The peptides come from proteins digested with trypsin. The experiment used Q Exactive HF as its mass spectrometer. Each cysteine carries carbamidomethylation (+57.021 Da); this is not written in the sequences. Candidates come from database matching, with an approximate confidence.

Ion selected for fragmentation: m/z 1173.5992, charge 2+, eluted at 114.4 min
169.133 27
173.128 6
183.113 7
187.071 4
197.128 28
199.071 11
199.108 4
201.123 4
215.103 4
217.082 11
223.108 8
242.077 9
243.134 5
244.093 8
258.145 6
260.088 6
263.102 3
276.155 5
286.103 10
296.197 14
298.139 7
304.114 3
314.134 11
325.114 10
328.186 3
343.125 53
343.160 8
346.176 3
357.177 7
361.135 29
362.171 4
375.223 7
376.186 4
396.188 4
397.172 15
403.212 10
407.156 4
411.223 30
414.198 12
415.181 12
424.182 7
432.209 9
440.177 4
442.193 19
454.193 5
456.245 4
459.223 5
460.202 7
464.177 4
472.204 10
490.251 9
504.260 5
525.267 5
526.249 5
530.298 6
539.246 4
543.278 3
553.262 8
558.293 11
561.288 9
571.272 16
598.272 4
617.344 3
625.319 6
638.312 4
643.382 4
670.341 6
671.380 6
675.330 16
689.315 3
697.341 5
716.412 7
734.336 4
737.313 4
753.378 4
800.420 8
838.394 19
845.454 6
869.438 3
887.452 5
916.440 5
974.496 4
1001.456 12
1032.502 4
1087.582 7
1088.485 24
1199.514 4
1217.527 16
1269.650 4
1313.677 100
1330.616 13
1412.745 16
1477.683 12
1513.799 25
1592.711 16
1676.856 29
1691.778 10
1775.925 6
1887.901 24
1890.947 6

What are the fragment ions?
244.09 -> internal-GGE, 328.19 -> internal-LDV, 343.16 -> b4, 357.18 -> internal-GGEL, 403.21 -> y3, 415.18 -> internal-GELD, 456.25 -> b5, 504.26 -> y4, 543.28 -> a6, 553.26 -> b6-H2O, 571.27 -> b6, 598.27 -> internal-PELEE, 617.34 -> y5, 670.34 -> b7, 697.34 -> internal-PELEEV, 716.41 -> y6, 845.45 -> y7, 916.44 -> b9-H2O, 974.50 -> y8, 1087.58 -> y9, 1313.68 -> y11, 1412.75 -> y12, 1513.80 -> y13, 1676.86 -> y14, 1775.93 -> y15, 1890.95 -> y16

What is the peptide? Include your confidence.
VGGELDVYTVPELEEVLTPMR
ID confidence: near certain
Runners-up: n/a

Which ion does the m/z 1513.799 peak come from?
Peak m/z 1513.799 -> y13: the last 13 residues (TVPELEEVLTPMR), charge 1+.

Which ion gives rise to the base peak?
m/z 1313.677: y11, the last 11 residues (PELEEVLTPMR), charge 1+.

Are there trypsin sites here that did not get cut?
There are none.

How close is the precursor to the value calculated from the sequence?
theoretical_mz=1173.5985; error=+0.6 ppm.